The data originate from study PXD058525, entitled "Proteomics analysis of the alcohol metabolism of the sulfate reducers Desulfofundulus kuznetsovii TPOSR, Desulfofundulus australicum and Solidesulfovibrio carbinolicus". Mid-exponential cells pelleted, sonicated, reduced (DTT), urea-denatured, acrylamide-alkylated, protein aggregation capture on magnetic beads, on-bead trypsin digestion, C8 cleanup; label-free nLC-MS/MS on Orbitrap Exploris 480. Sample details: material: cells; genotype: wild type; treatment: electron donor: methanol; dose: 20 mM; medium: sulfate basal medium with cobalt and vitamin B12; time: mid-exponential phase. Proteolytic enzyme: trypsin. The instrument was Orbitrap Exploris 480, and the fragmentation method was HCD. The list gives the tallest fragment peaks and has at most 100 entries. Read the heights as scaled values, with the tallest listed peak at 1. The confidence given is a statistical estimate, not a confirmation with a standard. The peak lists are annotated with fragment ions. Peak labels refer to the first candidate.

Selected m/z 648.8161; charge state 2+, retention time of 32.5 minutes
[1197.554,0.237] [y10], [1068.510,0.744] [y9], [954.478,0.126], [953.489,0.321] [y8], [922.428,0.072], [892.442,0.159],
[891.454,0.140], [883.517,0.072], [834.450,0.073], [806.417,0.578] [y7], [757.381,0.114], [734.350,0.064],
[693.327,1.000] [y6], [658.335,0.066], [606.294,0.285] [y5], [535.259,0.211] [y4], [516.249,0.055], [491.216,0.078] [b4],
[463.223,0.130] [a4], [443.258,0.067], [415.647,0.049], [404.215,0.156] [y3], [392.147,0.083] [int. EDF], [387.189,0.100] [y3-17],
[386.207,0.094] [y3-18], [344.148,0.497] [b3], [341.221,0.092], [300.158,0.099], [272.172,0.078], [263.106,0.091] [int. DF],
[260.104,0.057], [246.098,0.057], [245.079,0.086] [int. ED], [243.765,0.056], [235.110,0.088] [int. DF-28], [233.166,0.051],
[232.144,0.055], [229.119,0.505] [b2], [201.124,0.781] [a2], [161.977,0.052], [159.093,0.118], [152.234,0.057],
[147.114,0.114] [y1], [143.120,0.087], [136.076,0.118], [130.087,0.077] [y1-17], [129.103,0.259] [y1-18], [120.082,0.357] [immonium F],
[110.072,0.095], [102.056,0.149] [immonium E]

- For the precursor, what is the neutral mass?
  1295.618 Da, calculated as (m/z − 1.00728) × 2.

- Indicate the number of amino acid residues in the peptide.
  Number of residues: 11.

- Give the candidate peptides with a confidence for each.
    VEDFLSAMQEK | 99%

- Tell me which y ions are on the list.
  y1, y3, y4, y5, y6, y7, y8, y9 and y10.

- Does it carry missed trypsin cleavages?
  Zero missed sites.

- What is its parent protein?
  DUF459 domain-containing protein (C3Y92_12285, A0A4P6HLA0, Solidesulfovibrio carbinolicus), residues 262 to 272.

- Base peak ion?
  The signal at m/z 693.327 corresponds to y6, namely the last 6 residues (SAMQEK), charge 1+.